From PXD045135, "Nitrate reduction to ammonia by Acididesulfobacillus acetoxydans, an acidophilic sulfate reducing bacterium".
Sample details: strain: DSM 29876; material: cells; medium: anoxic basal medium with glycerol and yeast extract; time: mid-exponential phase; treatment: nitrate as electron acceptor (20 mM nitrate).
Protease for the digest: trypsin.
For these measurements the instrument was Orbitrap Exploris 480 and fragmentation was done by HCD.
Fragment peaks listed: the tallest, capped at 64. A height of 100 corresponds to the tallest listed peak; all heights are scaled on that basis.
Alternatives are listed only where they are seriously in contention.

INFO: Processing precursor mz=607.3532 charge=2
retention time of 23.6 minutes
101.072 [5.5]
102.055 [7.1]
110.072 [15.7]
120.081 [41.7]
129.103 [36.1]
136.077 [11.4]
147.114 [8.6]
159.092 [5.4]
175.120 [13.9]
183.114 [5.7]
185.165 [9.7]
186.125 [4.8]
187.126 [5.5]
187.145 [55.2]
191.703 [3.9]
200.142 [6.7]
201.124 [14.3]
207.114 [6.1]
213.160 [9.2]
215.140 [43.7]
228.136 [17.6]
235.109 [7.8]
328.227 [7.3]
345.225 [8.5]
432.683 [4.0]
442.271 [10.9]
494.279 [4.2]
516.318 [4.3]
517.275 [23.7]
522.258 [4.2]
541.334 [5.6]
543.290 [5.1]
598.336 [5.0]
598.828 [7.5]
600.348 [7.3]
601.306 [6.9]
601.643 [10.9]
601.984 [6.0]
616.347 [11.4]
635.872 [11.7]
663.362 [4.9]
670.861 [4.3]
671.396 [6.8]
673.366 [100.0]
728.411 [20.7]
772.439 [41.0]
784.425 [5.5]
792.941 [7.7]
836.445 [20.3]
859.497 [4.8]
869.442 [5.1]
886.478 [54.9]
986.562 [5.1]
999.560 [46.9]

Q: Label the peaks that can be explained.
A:
y1: 175.120
a2: 187.145
int. IN-CO: 200.142
b2: 215.140
int. IN: 228.136
b3: 328.227
y3: 345.225
b4: 442.271
y5: 517.275
b5: 541.334
parent-H2O^2: 598.336
parent-NH3^2: 598.828
y6: 616.347
y7: 673.366
y8: 772.439
y9-NH3: 869.442
y9: 886.478
y10: 999.560

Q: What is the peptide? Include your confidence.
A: TIINVGVGDAVR (confidence 99%)

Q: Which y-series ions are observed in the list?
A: y1, y3, y5, y6, y7, y8, y9 and y10.